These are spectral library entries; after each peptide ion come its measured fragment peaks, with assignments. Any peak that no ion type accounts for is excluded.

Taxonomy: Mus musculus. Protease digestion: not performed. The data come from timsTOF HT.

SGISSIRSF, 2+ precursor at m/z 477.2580
258.145	2	b3
345.178	2	b4
351.200	2	b7^2+
409.218	3	y3
522.303	9	y4
609.335	28	y5
678.361	5	y6-18
696.369	100	y6
701.389	2	b7
809.447	1	y7
866.475	5	y8
How sure: 99%